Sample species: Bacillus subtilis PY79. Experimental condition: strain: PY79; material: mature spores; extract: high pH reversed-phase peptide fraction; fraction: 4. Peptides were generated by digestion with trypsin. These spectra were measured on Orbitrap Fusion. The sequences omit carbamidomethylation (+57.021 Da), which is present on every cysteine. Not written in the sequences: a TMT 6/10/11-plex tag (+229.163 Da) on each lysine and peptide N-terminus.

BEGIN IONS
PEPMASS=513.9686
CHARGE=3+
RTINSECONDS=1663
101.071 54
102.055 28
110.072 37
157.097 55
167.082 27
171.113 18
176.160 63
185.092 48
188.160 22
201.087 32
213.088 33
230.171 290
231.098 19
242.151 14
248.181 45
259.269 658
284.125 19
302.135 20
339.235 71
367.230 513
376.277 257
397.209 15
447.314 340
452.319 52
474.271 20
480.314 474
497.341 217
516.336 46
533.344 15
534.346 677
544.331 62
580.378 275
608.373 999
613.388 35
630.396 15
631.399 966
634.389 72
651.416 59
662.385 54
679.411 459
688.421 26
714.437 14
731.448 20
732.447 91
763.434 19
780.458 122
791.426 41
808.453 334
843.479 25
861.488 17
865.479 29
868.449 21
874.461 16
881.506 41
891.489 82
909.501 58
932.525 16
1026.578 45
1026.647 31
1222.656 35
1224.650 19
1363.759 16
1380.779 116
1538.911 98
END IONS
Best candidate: HLQAETPSAK (99%)
Formula: C62[13C]8H116N16[15N]2O20 | Mass error: +1.1 ppm | Matched intensity: 80% | Bond coverage: 9 of 9 | Source protein: Serine/threonine-protein kinase PrkC (prkC, O34507) | Protein positions: 222-231 | Measured neutral mass: 1538.884 Da
Peak labels:
- b3, 608.373
- y4, 631.399
- y3, 534.346
- b1, 367.230
- b2, 480.314
- b4, 679.411
- y2, 447.314
- b5, 808.453
- intact tag, 230.171
- a3, 580.378
- y1, 376.277
- a5, 780.458
- y5, 732.447
- b6-H2O, 891.489
- a1, 339.235
- a4, 651.416
- b6, 909.501
- internal-PS-CO, 157.097
- Q immonium, 101.071
- b4-NH3, 662.385
- a2, 452.319
- internal-PS, 185.092
- y3-H2O, 516.336
- b5-NH3, 791.426
- a6, 881.506
- H immonium, 110.072
- y4-H2O, 613.388
- internal-ET-H2O, 213.088
- internal-AE, 201.087
- E immonium, 102.055
- internal-PS-H2O, 167.082
- y6-H2O, 843.479
- internal-AET, 302.135
- internal-ET, 231.098
- internal-AET-H2O, 284.125
- y6, 861.488
- y7, 932.525
- y5-H2O, 714.437
- internal-LQ, 242.151